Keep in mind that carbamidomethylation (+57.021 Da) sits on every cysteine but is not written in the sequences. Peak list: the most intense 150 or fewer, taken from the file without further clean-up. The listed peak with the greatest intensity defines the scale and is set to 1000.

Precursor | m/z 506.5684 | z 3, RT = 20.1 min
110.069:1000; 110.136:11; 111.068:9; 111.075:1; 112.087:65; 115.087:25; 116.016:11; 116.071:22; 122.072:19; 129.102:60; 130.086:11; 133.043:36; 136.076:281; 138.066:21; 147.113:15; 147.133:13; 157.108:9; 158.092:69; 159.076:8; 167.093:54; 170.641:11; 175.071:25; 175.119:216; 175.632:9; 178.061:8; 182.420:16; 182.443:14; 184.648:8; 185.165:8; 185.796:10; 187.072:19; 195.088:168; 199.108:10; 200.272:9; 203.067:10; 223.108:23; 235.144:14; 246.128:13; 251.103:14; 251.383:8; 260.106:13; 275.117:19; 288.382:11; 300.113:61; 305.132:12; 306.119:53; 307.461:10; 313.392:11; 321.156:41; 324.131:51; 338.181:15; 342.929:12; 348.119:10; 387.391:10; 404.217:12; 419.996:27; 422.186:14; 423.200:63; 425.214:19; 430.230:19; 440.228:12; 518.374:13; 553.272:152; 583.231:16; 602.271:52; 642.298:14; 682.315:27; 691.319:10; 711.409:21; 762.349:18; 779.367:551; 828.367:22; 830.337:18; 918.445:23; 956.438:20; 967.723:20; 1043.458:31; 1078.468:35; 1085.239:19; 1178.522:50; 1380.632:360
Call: HGEVCRPEGASYR - confident
Mods: only the fixed ones
Molecular formula: C62H96N22O21S
Calculated monoisotopic mass: 1516.6841 Da
Error: -0.5 ppm
Intensity explained: 79%
Cleavages seen: 11 of 12
Residues the ladder does not order: G9-A10
Annotated peaks:
175.119: y1
338.181: y2
425.214: y3
553.272: y5
682.315: y6
779.367: y7
1380.632: y12
195.088: b2
324.131: b3
423.200: b4
583.231: b5
157.108: y1-H2O
158.092: y1-NH3
321.156: y2-NH3
762.349: y7-NH3
918.445: y8-NH3
1078.468: y9-NH3
306.119: b3-H2O
167.093: a2
159.076: int(AS)
187.072: int(GE)
223.108: int(SY-CO)
251.103: int(SY)
260.106: int(VC)
440.228: int(RPEG)
110.069: imm H
112.087: imm R-NH3
133.043: imm C(cam)
136.076: imm Y

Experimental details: The sample was taken from Schistosoma mansoni. Conditions of this sample: material: esophageal fragment; time: adult, 45 days after mouse infection. Digest: trypsin.